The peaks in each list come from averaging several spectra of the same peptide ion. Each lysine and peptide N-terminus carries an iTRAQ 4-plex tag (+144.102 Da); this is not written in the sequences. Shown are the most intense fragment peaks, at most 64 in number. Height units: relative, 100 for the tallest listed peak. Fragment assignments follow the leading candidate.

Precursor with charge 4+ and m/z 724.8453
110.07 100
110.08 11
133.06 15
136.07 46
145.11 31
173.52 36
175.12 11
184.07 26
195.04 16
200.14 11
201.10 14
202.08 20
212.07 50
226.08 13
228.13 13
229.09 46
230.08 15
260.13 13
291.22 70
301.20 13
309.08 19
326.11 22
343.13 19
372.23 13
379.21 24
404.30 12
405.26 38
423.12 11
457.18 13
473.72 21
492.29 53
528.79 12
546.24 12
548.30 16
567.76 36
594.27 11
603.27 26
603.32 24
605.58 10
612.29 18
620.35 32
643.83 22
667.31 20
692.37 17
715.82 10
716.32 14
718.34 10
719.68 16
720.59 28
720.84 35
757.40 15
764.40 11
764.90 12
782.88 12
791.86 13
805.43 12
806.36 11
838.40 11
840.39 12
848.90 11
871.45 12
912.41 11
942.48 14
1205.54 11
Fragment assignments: 291.22 -> y1 +K | 405.26 -> y2 +N | 492.29 -> y3 +S | 620.35 -> y4 +Q | 757.40 -> y5 +H | 379.21 -> y5++ | 942.48 -> y7 +GQ | 643.83 -> y11++ | 260.13 -> b1 +D | 718.34 -> b5 | 473.72 -> b7++ +NN | 567.76 -> b9++ +TS | 1205.54 -> b10 +A | 603.27 -> b10++ | 667.31 -> b11++ +Q | 603.32 -> y4-NH3 | 594.27 -> b10-H2O++ | 715.82 -> b12-NH3++ | 912.41 -> b16-H2O++ | 720.59 -> p-NH3++++ | 184.07 -> SN-H2O internal | 201.10 -> NN-CO internal | 202.08 -> SN internal | 229.09 -> NN internal | 110.07 -> immonium H | 136.07 -> immonium Y | 145.11 -> tag ion | 716.32 -> b12-NH3++ 13C | 720.84 -> p-NH3++++ 13C
Peptide call: DMNRGNNTSAQNYSGSLGQHQSNK, probability 0.99
Chemical formula: C110[13C]6H186N40[15N]2O43S; Monoisotopic mass: 2895.3522 Da; Matched intensity: 61%; Residues the ladder does not order: M2-G5, T8-S9, N12-Y13, S14-L17, G18-Q19

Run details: The origin of the sample is Plasmodium falciparum. Fragment ions were generated by HCD.